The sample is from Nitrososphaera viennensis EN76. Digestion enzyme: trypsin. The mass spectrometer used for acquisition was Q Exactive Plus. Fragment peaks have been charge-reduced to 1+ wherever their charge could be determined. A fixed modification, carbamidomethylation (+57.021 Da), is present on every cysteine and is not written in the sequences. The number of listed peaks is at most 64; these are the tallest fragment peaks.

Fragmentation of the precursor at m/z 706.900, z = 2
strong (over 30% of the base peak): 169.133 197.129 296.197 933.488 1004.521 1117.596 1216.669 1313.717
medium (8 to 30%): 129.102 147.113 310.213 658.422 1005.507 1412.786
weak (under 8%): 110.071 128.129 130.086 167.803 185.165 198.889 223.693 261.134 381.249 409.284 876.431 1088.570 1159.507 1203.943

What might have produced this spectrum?
VPVLACDLRLEK - confident

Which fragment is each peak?
y_1-H2O	129.102
y_1-NH3	130.086
y_1	147.113
a_2	169.133
b_2	197.129
b_3	296.197
int. PVL	310.213
int. PVLA	381.249
b_4	409.284
y_5	658.422
y_7	933.488
y_8	1004.521
y_9	1117.596
y_10	1216.669
y_11	1313.717
prec	1412.786